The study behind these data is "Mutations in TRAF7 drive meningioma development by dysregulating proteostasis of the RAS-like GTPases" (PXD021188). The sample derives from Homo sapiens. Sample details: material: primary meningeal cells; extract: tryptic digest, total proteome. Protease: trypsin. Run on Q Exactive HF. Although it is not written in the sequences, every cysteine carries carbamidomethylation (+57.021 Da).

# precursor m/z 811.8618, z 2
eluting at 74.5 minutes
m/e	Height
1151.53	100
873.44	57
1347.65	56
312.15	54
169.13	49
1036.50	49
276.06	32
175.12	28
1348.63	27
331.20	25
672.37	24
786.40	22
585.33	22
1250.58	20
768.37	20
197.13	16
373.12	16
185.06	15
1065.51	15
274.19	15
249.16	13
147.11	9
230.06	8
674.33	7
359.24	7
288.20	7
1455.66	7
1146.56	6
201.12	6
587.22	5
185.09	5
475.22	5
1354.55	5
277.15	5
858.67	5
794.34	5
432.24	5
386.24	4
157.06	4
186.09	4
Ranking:
* CDPVDYSNSPEALR	very high
Calculated monoisotopic mass: 1621.7042 Da; Precursor error: +3.0 ppm; Share of listed intensity explained: 74%; Bonds covered: 11 of 13; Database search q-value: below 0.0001; Source protein: Very long chain fatty acid elongase 1 (ELOVL1, Q9BW60); Protein's organism: Homo sapiens; Measured neutral mass: 1621.709 Da
Annotated peaks:
1151.53 → y10
873.44 → y8
1347.65 → y12
312.15 → DPV internal
169.13 → PV-CO internal
1036.50 → y9
276.06 → b2
175.12 → y1
672.37 → y6
786.40 → y7
585.33 → y5
1250.58 → y11
197.13 → PV internal
373.12 → b3
674.33 → y12 2+
359.24 → y3
288.20 → y2
587.22 → b5
185.09 → SP internal
475.22 → PVDY internal